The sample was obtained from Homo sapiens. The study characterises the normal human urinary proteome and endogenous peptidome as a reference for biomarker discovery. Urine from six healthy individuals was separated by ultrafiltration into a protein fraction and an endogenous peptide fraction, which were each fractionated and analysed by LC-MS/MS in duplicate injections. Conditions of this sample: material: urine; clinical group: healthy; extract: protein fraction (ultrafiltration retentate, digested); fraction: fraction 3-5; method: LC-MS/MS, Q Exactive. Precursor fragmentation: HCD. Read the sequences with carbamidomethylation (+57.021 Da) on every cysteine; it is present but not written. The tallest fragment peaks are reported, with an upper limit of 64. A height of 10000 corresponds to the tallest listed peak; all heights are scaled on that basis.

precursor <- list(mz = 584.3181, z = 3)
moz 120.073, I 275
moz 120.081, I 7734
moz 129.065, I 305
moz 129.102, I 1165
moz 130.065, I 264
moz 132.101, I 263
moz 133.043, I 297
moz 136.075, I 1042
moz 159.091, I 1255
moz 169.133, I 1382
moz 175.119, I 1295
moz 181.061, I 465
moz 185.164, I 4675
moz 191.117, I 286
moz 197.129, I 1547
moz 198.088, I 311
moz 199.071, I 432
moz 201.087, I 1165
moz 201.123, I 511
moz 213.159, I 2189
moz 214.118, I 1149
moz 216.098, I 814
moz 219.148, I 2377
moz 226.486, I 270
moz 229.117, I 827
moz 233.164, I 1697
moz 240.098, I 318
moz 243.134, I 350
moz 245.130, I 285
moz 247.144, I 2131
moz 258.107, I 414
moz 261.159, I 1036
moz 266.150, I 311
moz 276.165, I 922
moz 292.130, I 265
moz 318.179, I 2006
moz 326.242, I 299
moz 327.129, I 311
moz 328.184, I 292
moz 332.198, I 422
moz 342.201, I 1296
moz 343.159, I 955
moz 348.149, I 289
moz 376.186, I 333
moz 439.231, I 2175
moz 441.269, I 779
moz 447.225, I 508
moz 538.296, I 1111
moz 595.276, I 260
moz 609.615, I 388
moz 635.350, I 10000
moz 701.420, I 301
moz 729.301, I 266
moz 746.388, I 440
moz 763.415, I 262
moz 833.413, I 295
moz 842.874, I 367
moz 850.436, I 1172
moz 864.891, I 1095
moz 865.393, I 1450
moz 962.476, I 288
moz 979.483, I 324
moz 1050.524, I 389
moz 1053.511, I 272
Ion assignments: 175.119 (y1); 276.165 (y2); 439.231 (y3); 538.296 (y4); 635.350 (y5); 318.179 (y5²⁺); 763.415 (y6); 850.436 (y7); 979.483 (y8); 1050.524 (y9); 213.159 (b2); 326.242 (b3); 441.269 (b4); 701.420 (b6); 746.388 (y6-NH3); 833.413 (y7-NH3); 185.164 (a2); 169.133 (internal-PV-CO); 197.129 (internal-PV); 198.088 (internal-SQ-H2O); 201.087 (internal-AE); 201.123 (internal-LD-CO); 216.098 (internal-SQ); 229.117 (internal-LD); 233.164 (internal-LF-CO); 261.159 (internal-LF); 328.184 (internal-VLD); 332.198 (internal-LFA); 342.201 (internal-LDL); 376.186 (internal-DLF); 447.225 (internal-DLFA); 120.081 (immonium F); 136.075 (immonium Y)
Best match: LVLDLFAESQPVYTR
Est. probability: 99%
Other contenders: n/a
Modifications: none | Chemical formula: C81H127N19O24 | Theoretical neutral mass: 1749.9301 Da | Precursor mass error: +1.3 ppm | Cleavages seen: 12 of 14 | Protein: Alpha-N-acetylglucosaminidase (NAGLU, P54802) | Species: Homo sapiens | Precursor neutral mass: 1749.932 Da | Order taken from the database: L1-V2, L5-F6